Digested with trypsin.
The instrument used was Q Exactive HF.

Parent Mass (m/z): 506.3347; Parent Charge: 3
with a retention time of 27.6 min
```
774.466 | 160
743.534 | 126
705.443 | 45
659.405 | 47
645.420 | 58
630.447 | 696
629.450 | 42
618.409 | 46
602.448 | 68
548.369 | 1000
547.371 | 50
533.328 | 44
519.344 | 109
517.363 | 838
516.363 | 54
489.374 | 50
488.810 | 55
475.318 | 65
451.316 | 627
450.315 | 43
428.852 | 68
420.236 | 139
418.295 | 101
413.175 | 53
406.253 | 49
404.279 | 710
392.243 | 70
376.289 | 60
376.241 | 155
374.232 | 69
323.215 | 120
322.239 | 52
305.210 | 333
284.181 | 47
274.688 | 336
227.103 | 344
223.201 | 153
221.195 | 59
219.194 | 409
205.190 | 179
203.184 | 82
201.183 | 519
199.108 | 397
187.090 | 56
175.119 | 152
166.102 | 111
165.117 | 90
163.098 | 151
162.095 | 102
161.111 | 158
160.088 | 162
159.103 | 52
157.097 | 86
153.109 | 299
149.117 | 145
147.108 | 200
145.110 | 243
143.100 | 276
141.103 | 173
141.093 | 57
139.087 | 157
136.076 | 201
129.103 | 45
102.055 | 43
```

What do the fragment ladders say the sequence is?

Precursor m/z 506.3347 at 3+ works out to 1515.982 Da neutral mass.

Start at 19.018 (water plus a proton) and follow the y series from the C-terminus:
y1 451.316: +432.298 = K(+304.21)
y2 548.369: +97.053 = P
y4 774.466: +226.097 = tentatively E + P, order unknown
Beyond the last y ion, up to the whole peptide (MH+): 742.52 = a gap, not read here

Take a proton (1.007) as the start and read the b series from the N-terminus:
b1 404.279: +403.272 = V with the terminal +304.21
b2 517.363: +113.084 = L/I
b3 630.447: +113.084 = L/I
b4 743.534: +113.087 = L/I

Combined: [iTRAQ8plex]-VLLL<gap 226.097>PK[iTRAQ8plex]. These steps give only the mass of each gap. L stands for leucine or isoleucine, which have the same mass.

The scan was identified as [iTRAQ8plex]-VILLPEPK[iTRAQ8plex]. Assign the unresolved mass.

PE weighs 226.095, for the gap of 226.097.
Total: 1515.985 Da calculated, 1515.982 Da from the precursor.

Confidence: very high, 99%
Peaks accounted for: [(451.316, "y1"), (548.369, "y2"), (274.688, "y2(2+)"), (774.466, "y4"), (404.279, "b1"), (517.363, "b2"), (630.447, "b3"), (743.534, "b4"), (659.405, "y3-18"), (376.289, "a1"), (602.448, "a3"), (199.108, "int(PE-28)"), (227.103, "int(PE)"), (102.055, "imm. E"), (305.210, "cleaved tag")]